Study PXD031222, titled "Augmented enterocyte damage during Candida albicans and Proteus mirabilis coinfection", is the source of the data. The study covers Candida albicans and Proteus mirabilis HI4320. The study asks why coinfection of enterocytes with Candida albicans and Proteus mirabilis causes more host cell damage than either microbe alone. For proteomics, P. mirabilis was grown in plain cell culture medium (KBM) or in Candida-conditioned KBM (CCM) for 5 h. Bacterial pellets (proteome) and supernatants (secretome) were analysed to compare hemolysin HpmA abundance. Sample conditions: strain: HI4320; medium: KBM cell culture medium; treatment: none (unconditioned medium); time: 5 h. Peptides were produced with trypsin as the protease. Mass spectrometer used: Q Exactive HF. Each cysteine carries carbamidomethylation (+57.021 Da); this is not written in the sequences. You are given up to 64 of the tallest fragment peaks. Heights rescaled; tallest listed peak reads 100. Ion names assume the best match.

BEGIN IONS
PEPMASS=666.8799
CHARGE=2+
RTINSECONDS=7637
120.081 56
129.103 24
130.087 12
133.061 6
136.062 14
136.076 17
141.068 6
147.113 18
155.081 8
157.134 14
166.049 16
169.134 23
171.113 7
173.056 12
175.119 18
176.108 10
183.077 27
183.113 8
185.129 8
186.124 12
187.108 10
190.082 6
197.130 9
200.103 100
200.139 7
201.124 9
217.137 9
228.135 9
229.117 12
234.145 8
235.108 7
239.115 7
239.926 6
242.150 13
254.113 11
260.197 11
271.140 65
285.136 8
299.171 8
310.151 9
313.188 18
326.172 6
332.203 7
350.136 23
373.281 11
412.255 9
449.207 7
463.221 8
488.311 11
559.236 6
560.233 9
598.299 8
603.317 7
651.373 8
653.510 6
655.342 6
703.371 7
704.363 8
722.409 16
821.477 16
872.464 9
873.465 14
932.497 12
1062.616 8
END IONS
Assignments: 129.103 = y(1)-H2O, 130.087 = y(1)-NH3, 136.076 = Imm-Y, 147.113 = y(1), 183.077 = b(2)-NH3, 200.103 = b(2), 254.113 = b(3)-NH3, 260.197 = y(2), 271.140 = b(3), 299.171 = internal-QVA, 313.188 = internal-QAI, 350.136 = internal-AYD, 373.281 = y(3), 412.255 = internal-AIQV, 449.207 = internal-VAYD, 463.221 = internal-AYDL, 488.311 = y(4), 651.373 = y(5), 722.409 = y(6), 821.477 = y(7), 1062.616 = y(9)
Leading candidate: AQAIQVAYDLIK [firm, 99%]
Calculated monoisotopic mass: 1331.7449 Da; Share of listed intensity explained: 49%; Bonds covered: 9 of 11; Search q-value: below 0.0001; Protein's organism: Proteus mirabilis; Precursor neutral mass: 1331.745 Da